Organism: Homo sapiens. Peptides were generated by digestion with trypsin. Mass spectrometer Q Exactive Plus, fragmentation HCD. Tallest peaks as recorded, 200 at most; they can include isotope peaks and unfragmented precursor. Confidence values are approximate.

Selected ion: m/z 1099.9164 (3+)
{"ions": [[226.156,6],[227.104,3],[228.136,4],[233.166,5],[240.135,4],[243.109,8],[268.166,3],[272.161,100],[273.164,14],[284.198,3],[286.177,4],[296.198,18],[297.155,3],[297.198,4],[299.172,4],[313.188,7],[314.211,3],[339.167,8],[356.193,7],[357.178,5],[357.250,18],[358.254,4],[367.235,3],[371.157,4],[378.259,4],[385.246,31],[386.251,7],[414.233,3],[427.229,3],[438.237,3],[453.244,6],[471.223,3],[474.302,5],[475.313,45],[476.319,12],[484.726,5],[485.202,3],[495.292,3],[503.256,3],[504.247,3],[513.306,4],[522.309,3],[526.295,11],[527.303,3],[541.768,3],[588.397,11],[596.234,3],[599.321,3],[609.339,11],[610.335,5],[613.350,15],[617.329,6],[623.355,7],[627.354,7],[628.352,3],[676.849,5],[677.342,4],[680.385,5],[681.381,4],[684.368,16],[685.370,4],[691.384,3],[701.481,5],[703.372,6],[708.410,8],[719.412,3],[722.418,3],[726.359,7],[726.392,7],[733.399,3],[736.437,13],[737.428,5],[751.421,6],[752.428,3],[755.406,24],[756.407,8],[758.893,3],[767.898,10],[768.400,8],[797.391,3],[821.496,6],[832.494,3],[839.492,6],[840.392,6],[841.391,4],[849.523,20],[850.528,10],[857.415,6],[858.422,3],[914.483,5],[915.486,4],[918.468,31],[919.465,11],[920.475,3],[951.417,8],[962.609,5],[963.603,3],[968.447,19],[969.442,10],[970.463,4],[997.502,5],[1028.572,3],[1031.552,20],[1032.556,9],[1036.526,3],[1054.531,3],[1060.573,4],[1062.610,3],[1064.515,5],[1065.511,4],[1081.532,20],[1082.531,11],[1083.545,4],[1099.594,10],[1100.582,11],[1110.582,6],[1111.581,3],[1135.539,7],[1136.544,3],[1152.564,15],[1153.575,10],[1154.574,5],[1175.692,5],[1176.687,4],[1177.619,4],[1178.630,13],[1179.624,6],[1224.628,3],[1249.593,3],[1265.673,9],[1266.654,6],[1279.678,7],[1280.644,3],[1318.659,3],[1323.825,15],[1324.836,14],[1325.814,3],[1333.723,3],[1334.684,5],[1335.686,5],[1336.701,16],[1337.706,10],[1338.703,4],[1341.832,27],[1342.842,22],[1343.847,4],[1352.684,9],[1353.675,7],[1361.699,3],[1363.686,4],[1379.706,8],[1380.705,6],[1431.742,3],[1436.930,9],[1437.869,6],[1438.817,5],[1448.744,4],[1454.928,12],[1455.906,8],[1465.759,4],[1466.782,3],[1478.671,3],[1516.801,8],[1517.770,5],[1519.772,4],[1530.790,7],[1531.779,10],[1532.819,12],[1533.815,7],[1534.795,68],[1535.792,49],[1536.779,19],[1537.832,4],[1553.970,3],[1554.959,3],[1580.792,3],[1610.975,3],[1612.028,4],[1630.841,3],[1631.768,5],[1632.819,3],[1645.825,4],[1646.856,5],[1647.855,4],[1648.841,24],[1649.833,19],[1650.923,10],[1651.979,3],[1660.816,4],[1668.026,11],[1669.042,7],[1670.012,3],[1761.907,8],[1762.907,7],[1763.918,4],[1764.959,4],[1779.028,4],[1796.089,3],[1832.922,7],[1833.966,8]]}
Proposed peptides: {"TVAIPSGENQINQIALNPTGTFLYAASGNAVR(+10.01)": "confident"}
Modifications: a heavy SILAC label on R32; Calculated mass: 3296.7029 Da; Share of listed intensity explained: 44%; Bonds covered: 19 of 31; Precursor neutral mass: 3296.727 Da
Labelled peaks:
ion	m/z
internal IN	228.136
internal NQ	243.109
b_3	272.161
b_3 isotope	273.164
y_2	284.198
internal ALN	299.172
internal QIA	313.188
internal NQI	356.193
internal PTGT	357.178
a_4	357.250
a_4 isotope	358.254
b_4-H2O	367.235
internal PSGE	371.157
b_4	385.246
b_4 isotope	386.251
internal NQIA	427.229
internal PSGEN	485.202
internal PTGTF	504.247
y_5	526.295
y_5 isotope	527.303
internal PTGTFL	617.329
y_7	684.368
y_7 isotope	685.370
b_8	755.406
b_8 isotope	756.407
y_15-H2O++	758.893
y_15++	767.898
y_15++ isotope	768.400
y_9	918.468
y_9 isotope	919.465
y_9 2nd isotope	920.475
b_10	997.502
y_10	1031.552
y_10 isotope	1032.556
b_11	1110.582
b_11 isotope	1111.581
y_11	1178.630
y_11 isotope	1179.624
b_12	1224.628
y_12	1279.678
y_13-H2O	1318.659
b_13-H2O	1334.684
b_13-H2O isotope	1335.686
y_13	1336.701
y_13 isotope	1337.706
y_13 2nd isotope	1338.703
b_13	1352.684
b_14-NH3	1448.744
b_14	1465.759
y_15-H2O	1516.801
y_15-NH3	1517.770
b_15-NH3	1519.772
y_15	1534.795
y_15 isotope	1535.792
y_16-H2O	1630.841
y_16	1648.841
y_16 isotope	1649.833
y_17	1761.907
y_17 isotope	1762.907
y_17 2nd isotope	1763.918
y_18	1832.922